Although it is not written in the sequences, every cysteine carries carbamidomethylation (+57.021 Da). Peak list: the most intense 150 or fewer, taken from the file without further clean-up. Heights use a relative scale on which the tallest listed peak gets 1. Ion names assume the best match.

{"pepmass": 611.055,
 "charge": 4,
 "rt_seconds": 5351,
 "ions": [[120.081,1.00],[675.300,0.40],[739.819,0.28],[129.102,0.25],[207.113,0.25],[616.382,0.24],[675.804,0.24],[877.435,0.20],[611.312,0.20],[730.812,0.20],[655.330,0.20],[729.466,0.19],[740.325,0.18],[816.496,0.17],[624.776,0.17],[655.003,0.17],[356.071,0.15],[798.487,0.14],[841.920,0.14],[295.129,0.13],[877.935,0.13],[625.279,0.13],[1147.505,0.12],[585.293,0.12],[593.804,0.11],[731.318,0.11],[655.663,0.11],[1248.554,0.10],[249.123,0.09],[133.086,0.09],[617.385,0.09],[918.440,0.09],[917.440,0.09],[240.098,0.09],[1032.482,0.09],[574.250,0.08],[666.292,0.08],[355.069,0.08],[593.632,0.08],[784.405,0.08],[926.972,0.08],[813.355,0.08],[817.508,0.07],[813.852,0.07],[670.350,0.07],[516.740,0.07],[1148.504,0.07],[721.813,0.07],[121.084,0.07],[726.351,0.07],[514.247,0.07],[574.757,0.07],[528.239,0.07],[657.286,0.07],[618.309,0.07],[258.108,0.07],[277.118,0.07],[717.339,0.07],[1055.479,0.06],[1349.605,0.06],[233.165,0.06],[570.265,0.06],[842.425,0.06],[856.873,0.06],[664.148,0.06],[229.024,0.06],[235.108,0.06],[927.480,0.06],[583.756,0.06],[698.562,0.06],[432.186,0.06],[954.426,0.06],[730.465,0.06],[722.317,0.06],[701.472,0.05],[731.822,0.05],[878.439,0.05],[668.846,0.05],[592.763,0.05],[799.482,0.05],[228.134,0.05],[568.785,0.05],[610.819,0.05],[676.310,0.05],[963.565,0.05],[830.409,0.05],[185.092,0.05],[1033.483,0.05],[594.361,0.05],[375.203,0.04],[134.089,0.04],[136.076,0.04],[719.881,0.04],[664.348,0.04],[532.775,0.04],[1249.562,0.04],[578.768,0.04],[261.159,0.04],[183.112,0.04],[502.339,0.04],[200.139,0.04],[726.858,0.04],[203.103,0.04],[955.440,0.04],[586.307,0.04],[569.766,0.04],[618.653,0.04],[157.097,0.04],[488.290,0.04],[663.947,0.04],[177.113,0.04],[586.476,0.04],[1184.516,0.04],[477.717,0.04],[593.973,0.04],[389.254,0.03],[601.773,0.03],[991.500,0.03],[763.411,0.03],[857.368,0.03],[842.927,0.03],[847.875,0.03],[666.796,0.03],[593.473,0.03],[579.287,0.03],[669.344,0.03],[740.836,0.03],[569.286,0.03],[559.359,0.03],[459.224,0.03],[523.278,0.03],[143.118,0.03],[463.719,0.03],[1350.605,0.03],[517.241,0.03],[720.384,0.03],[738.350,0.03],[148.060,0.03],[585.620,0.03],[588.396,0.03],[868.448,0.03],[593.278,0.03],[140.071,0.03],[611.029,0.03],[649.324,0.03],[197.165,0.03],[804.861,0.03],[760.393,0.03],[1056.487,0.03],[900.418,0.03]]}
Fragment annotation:
mz,ion
148.060,y1
295.129,y2
432.186,y3
717.339,y5
830.409,y6
917.440,y7
459.224,y7^2+
1032.482,y8
516.740,y8^2+
1147.505,y9
574.250,y9^2+
1248.554,y10
624.776,y10^2+
1349.605,y11
675.300,y11^2+
739.819,y12^2+
813.355,y13^2+
856.873,y14^2+
389.254,b3
502.339,b4
559.359,b5
616.382,b6
729.466,b7
816.496,b8
963.565,b9
277.118,y2-H2O
900.418,y7-NH3
666.292,y11-H2O^2+
730.812,y12-H2O^2+
847.875,y14-H2O^2+
798.487,b8-H2O
701.472,a7
185.092,internal TT-H2O
203.103,internal TT
207.113,internal SF-CO
228.134,internal IGG
233.165,internal LF-CO
235.108,internal SF
261.159,internal LF
375.203,internal FIGG
120.081,F immonium
121.084,F immonium 13C
517.241,y8^2+ 13C
574.757,y9^2+ 13C
617.385,b6 13C
625.279,y10^2+ 13C
666.796,y11-H2O^2+ 13C
675.804,y11^2+ 13C
676.310,y11^2+ 13C2
730.465,b7 13C
731.318,y12-H2O^2+ 13C
731.822,y12-H2O^2+ 13C2
740.325,y12^2+ 13C
813.852,y13^2+ 13C
857.368,y14^2+ 13C
918.440,y7 13C
1033.483,y8 13C
1148.504,y9 13C
1249.562,y10 13C
1350.605,y11 13C
Putative peptide: KLFIGGLSFETTDDSLREHFE, confident, 99%
Modified residues: none; Elemental formula: C110H165N27O36; Theoretical neutral mass: 2440.1911 Da; Share of listed intensity explained: 54%; Bond coverage: 17 of 20; Taxon: Homo sapiens

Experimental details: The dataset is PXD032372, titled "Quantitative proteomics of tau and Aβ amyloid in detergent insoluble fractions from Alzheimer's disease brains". The sample originates from Homo sapiens. Experimental condition: material: frontal cortex; clinical group: Alzheimer's disease. Enzyme: Lys-N. The instrument was Orbitrap Eclipse, and the fragmentation method was HCD.